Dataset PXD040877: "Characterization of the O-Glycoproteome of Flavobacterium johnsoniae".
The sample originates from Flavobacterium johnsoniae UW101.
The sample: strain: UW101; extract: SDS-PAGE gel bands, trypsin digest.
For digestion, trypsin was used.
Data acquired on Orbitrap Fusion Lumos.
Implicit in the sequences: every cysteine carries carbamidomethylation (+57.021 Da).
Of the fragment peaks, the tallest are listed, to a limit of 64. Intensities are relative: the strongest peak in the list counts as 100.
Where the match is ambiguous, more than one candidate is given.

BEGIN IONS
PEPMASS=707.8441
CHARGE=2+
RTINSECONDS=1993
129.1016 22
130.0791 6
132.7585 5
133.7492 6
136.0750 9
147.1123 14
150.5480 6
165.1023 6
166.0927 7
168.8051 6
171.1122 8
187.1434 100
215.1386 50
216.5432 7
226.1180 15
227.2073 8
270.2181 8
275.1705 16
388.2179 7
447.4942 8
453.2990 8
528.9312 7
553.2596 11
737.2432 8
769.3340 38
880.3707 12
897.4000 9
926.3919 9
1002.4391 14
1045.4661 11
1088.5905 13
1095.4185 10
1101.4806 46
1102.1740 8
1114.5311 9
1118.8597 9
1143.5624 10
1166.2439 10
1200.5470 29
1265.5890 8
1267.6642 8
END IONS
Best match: TIVGFQSEYDQK 0.99
Mods: none
Calculated mass: 1413.6776 Da
Precursor error: -2.8 ppm
Species: Flavobacterium johnsoniae
Neutral mass: 1413.674 Da
Matched peaks: y1-H2O at 129.1016, Y immonium at 136.0750, y1 at 147.1123, a2 at 187.1434, b2 at 215.1386, y2 at 275.1705, y4 at 553.2596, y6 at 769.3340, y7-NH3 at 880.3707, y7 at 897.4000, y9 at 1101.4806, y10 at 1200.5470